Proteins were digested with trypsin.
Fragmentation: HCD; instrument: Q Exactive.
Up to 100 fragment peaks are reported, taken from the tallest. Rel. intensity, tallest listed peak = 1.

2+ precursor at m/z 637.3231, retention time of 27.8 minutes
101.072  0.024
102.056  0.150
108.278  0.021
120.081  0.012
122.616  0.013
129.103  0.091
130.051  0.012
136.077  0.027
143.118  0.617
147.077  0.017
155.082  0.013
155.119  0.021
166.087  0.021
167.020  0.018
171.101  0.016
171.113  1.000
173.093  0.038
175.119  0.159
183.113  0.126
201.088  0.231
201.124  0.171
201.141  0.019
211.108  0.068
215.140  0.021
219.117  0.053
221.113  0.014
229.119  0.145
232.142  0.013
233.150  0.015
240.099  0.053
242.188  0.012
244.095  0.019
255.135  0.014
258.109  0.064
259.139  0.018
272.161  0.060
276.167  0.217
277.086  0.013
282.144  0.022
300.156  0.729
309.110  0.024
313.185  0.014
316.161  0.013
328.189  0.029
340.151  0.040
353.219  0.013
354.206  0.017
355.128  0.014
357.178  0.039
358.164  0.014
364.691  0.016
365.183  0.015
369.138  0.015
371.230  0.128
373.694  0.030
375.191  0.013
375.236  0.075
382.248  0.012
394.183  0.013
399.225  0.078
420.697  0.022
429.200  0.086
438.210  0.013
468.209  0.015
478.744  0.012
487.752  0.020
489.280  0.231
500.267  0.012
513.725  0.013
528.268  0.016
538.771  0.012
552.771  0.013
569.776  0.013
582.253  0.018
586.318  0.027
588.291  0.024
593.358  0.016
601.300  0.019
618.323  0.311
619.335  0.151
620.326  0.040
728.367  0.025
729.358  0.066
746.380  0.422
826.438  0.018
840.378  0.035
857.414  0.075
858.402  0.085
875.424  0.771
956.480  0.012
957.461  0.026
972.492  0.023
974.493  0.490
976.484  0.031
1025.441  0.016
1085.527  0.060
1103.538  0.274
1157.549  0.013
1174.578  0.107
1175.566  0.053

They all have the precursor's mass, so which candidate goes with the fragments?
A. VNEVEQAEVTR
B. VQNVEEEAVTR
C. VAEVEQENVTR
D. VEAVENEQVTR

VAEVEQENVTR, labeled C.

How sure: very strong, 99%
Assigned peaks: 101.072 = immonium Q | 102.056 = immonium E | 143.118 = a2 | 171.113 = b2 | 173.093 = internal-AE-28 | 175.119 = y1 | 183.113 = internal-VT-18 | 201.088 = internal-AE | 201.124 = internal-VT | 211.108 = internal-EV-18 | 229.119 = internal-EV | 240.099 = internal-EQ-18 | 244.095 = internal-EN | 258.109 = internal-EQ | 259.139 = y2-17 | 272.161 = a3 | 276.167 = y2 | 282.144 = b3-18 | 300.156 = b3 | 340.151 = internal-EVE-18 | 357.178 = internal-VEQ | 358.164 = internal-EVE | 364.691 = y6-18^2+ | 365.183 = y6-17^2+ | 371.230 = a4 | 373.694 = y6^2+ | 375.236 = y3 | 399.225 = b4 | 429.200 = internal-AEVE | 478.744 = y8-18^2+ | 487.752 = y8^2+ | 489.280 = y4 | 528.268 = b5 | 601.300 = y5-17 | 618.323 = y5 | 728.367 = y6-18 | 729.358 = y6-17 | 746.380 = y6 | 857.414 = y7-18 | 858.402 = y7-17 | 875.424 = y7 | 956.480 = y8-18 | 957.461 = y8-17 | 974.493 = y8 | 1085.527 = y9-18 | 1103.538 = y9 | 1157.549 = y10-17 | 1174.578 = y10